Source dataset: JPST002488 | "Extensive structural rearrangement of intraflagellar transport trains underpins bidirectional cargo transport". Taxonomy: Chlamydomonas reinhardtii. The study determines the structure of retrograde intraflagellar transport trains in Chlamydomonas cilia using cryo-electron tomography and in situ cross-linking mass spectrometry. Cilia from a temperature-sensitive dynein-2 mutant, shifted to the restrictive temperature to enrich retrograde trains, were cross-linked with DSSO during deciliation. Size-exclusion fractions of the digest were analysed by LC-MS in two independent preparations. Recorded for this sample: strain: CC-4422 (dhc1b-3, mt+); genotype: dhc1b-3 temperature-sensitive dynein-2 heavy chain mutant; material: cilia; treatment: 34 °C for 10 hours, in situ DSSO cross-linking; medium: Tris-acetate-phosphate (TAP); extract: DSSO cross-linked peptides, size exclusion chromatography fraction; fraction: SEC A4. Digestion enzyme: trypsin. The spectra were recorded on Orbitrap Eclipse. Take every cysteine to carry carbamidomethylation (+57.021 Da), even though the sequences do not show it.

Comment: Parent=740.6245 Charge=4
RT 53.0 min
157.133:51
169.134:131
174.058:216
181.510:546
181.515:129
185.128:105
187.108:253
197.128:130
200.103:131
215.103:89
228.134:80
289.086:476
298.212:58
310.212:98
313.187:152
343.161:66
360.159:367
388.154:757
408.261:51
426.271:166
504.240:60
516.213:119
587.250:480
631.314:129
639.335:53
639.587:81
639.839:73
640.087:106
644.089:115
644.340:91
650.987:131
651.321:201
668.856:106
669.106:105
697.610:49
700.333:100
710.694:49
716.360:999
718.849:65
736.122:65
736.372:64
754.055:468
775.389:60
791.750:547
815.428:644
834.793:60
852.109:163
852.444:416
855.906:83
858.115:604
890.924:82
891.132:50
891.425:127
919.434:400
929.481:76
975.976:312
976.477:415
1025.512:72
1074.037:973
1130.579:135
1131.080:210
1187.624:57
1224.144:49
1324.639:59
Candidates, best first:
1. [Acetyl]-MDVQALLPVLGACLSHDQTHVKEAER (very strong, 99%)
Error: -0.1 ppm
Matched intensity: 81%
Bond coverage: 14 of 25
Protein match: Importin N-terminal domain-containing protein (CHLRE_13g562450v5, A0A2K3CZ13)
Location: 1-26
Organism: Chlamydomonas reinhardtii
Order not fixed by the main ion series: A12-C13, S15-K22, E23-R26
Labelled peaks: 157.133 [internal AL-CO]; 169.134 [internal PV-CO]; 174.058 [b1]; 185.128 [internal AL]; 187.108 [internal DV-CO]; 197.128 [internal PV]; 200.103 [internal QA]; 215.103 [internal DV]; 228.134 [internal VQ]; 289.086 [b2]; 298.212 [internal ALL]; 310.212 [internal LPV]; 313.187 [internal QAL]; 343.161 [internal DVQ]; 360.159 [a3]; 388.154 [b3]; 426.271 [internal QALL]; 504.240 [y4]; 516.213 [b4]; 587.250 [b5]; 650.987 [y17 3+]; 651.321 [y17 3+ M+1]; 700.333 [b6]; 716.360 [y19 3+]; 718.849 [y12 2+]; 736.122 [parent-H2O 4+]; 736.372 [parent-NH3 4+]; 754.055 [y20 3+]; 775.389 [y13 2+]; 791.750 [y21 3+]; 815.428 [y22 3+]; 858.115 [y23 3+]; 890.924 [y15 2+]; 891.132 [y24 3+]; 891.425 [y15 2+ M+1]; 919.434 [y16 2+]; 929.481 [y25 3+]; 975.976 [y17 2+]; 976.477 [y17 2+ M+1]; 1025.512 [y18 2+]; 1074.037 [y19 2+]; 1130.579 [y20 2+]; 1131.080 [y20 2+ M+1]